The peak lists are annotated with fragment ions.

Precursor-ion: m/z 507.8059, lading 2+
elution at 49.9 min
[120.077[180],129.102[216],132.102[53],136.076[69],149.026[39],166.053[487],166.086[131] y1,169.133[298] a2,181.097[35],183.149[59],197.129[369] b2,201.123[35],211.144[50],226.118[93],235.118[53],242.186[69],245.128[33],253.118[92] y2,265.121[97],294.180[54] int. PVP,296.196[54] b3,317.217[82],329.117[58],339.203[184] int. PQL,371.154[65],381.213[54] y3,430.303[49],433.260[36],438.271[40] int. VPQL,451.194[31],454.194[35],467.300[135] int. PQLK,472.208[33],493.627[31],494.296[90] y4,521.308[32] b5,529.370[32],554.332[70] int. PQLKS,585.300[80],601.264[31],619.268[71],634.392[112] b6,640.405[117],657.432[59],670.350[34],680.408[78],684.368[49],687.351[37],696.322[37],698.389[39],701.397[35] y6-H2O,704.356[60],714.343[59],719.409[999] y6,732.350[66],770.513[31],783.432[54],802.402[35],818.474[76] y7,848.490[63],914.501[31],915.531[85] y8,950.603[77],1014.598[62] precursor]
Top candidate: VPVPQLKSF 99%
Modifications: none
Molecular formula: C49H79N11O12
Error: +6.2 ppm
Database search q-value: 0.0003
Protein match: Small ribosomal subunit protein eS7 (RPS7, P62081)
Protein positions: 64-72
Species: Homo sapiens
Measured neutral mass: 1013.597 Da

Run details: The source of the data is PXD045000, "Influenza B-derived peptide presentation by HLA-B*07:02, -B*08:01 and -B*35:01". Species of origin: Homo sapiens. The experiment did not involve protease digestion of the sample. Instrument = Q Exactive.